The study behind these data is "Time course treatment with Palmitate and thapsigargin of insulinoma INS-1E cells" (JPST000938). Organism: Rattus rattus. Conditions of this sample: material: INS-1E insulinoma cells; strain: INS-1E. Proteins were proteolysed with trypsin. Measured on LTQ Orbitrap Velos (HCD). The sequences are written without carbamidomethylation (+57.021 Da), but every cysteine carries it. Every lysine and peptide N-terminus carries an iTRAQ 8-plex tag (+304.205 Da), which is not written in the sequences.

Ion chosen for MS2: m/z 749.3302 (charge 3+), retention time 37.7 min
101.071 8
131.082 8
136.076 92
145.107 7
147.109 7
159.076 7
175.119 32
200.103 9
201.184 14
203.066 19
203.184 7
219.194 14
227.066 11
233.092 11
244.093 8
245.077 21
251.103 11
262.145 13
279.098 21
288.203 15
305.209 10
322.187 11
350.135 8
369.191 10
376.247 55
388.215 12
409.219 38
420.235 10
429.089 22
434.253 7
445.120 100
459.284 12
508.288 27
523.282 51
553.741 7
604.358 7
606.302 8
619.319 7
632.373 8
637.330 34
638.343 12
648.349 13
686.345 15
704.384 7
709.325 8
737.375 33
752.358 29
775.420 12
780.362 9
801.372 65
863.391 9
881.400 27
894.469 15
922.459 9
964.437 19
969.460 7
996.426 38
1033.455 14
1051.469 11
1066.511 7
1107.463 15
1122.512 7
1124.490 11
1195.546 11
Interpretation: AM[+15.9949]YDYSAQDEDEVSFR
Match confidence: 0.99
PTMs: oxidation on M2 | Chemical formula: C89[13C]7H140N23[15N]O36S | Calculated mass: 2244.9788 Da | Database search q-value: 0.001 | Source protein: Nebulette (Nebl, D4A164) | Location: 960-975 | Neutral mass: 2244.969 Da
Ion assignments: 101.07 [imm Q], 131.08 [internal-SA-28], 136.08 [imm Y], 159.08 [internal-SA], 175.12 [y1], 200.10 [internal-AQ], 227.07 [internal-DE-18], 233.09 [internal-YS-18], 244.09 [internal-QD], 245.08 [internal-DE], 251.10 [internal-YS], 279.10 [internal-YD], 305.21 [intact tag], 322.19 [y2], 376.25 [b1], 409.22 [y3], 459.28 [b2-64], 508.29 [y4], 523.28 [b2], 553.74 [y9-18^2], 619.32 [y5-18], 637.33 [y5], 638.34 [y5 isotope], 686.35 [b3], 737.38 [b4-64], 752.36 [y6], 801.37 [b4], 863.39 [y7-18], 881.40 [y7], 964.44 [b5], 996.43 [y8], 1033.46 [b6-18], 1051.47 [b6], 1107.46 [y9-17], 1122.51 [b7], 1124.49 [y9]